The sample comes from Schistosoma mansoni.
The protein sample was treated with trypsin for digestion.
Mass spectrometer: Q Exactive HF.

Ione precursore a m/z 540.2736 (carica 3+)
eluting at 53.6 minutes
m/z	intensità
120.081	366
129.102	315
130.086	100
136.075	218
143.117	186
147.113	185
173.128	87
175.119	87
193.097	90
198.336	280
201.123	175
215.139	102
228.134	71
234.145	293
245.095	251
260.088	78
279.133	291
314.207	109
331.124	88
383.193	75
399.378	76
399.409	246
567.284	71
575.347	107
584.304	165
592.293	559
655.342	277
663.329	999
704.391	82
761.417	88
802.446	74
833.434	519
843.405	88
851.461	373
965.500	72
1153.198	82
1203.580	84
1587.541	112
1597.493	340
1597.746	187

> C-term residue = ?
K, that is, lysine.

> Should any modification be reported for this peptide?
The answer is no.

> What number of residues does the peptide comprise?
Residues: 17.

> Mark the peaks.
[(147.113, "y1 +K"), (234.145, "y2 +S"), (592.293, "y6"), (663.329, "y7 +A"), (833.434, "y9 +GI"), (584.304, "b6"), (655.342, "b7 +A"), (843.405, "b9 +MG"), (129.102, "y1-H2O"), (130.086, "y1-NH3"), (260.088, "internal-GSD"), (331.124, "internal-AGSD")]

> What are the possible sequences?
QADIGVAMGIAGSDVSK
Confidence in the match: 99%
Apparently also in the isolation window: INFESSILR [z=2] - y1 175.119, b2 228.134, y5 575.347, y6 704.391, y7 851.461, y8 965.500